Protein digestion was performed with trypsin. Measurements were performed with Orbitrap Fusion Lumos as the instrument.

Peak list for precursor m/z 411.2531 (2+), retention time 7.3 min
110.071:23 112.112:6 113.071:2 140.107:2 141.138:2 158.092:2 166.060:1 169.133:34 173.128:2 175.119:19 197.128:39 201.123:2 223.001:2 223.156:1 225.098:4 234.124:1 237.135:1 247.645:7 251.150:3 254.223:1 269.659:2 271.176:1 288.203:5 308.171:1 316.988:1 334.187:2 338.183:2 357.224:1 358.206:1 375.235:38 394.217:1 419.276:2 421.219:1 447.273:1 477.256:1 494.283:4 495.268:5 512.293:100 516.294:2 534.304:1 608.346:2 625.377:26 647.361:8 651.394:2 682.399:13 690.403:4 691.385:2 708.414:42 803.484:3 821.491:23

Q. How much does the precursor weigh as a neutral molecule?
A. 820.492 Da, calculated as (m/z − 1.00728) × 2.

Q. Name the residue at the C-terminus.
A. Arginine, symbol R.

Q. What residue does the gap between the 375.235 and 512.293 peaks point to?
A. The gap is 137.058, which matches histidine (H), residue mass 137.059.

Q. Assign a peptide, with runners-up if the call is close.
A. VPLHSLR
Conf.: 99%

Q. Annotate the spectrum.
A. 110.071 = imm H, 158.092 = y1-NH3, 169.133 = a2, 173.128 = internal SL-CO, 175.119 = y1, 197.128 = b2, 201.123 = internal SL, 223.156 = internal LH-CO, 225.098 = internal HS, 247.645 = y4-H2O^2+, 251.150 = internal LH, 271.176 = y2-NH3, 288.203 = y2, 338.183 = internal LHS, 357.224 = y3-H2O, 358.206 = y3-NH3, 375.235 = y3, 419.276 = a4, 447.273 = b4, 494.283 = y4-H2O, 495.268 = y4-NH3, 512.293 = y4, 516.294 = b5-H2O, 534.304 = b5, 608.346 = y5-NH3, 625.377 = y5

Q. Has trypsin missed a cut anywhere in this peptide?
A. No missed cleavages.

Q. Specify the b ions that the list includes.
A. b2, b4 and b5.

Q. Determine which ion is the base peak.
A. At m/z 512.293: y4, corresponding to the last 4 residues (HSLR), charge 1+.

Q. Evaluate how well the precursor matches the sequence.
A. Expected m/z 411.2532; deviation -0.3 ppm.